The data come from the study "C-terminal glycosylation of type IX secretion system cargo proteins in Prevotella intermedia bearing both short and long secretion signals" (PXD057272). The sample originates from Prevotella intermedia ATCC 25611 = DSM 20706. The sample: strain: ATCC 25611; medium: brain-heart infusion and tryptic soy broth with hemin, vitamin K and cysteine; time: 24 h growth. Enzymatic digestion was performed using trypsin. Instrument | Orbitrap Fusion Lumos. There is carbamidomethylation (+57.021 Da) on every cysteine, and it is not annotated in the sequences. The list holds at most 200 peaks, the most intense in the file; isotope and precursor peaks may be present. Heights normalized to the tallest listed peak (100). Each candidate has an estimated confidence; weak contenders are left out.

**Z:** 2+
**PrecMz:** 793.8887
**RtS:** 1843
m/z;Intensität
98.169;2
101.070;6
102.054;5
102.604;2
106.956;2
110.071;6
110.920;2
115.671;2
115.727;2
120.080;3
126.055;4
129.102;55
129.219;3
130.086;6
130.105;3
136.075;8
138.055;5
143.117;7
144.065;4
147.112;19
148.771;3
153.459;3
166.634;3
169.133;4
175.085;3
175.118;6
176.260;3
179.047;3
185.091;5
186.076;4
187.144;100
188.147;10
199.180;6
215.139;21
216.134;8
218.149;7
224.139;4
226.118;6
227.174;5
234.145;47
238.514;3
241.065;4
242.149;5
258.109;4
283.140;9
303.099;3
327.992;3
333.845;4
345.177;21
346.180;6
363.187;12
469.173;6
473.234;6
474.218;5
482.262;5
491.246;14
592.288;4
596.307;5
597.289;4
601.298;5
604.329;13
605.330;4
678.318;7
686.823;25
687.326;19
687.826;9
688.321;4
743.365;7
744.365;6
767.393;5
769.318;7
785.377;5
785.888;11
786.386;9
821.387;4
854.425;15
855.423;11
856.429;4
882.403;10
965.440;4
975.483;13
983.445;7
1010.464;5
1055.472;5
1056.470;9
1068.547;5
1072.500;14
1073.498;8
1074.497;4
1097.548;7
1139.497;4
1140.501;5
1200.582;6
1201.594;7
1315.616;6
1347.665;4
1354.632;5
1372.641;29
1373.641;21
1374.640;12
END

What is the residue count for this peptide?
It contains 13 residues.

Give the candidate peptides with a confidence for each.
- TIGDKW[+31.9898]SYLQESK, probability 0.90

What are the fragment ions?
y(1) +K at 147.112; y(2) +S at 234.145; y(3) +E at 363.187; y(4) +Q at 491.246; y(5) +L at 604.329; y(6) +Y at 767.393; y(7) +S at 854.425; y(8) +W[+31.9898] at 1072.500; y(9) +K at 1200.582; y(10) +D at 1315.616; y(11) +G at 1372.641; y(11)²⁺ at 686.823; y(12)²⁺ +I at 743.365; b(2) +TI at 215.139; b(8) at 983.445; y(1)-H2O at 129.102; y(1)-NH3 at 130.086; y(2)-H2O at 216.134; y(3)-H2O at 345.177; y(4)-H2O at 473.234; y(4)-NH3 at 474.218; y(8)-NH3 at 1055.472; y(9)-NH3²⁺ at 592.288; y(11)-H2O at 1354.632; b(8)-H2O at 965.440; a(2) at 187.144; p-NH3²⁺ at 785.377; int(LQ) at 242.149; int(QE) at 258.109; int(W[+31.9898]SY) at 469.173; Imm-Q at 101.070; Imm-E at 102.054; Imm-Y at 136.075; y(1)-H2O isotope at 130.105; a(2) isotope at 188.147; y(3)-H2O isotope at 346.180; y(5) isotope at 605.330; y(11)²⁺ isotope at 687.326; y(11)²⁺ 2nd isotope at 687.826; y(7) isotope at 855.423; y(7) 2nd isotope at 856.429; y(8) isotope at 1073.498; y(8) 2nd isotope at 1074.497; y(9) isotope at 1201.594; y(11) isotope at 1373.641; y(11) 2nd isotope at 1374.640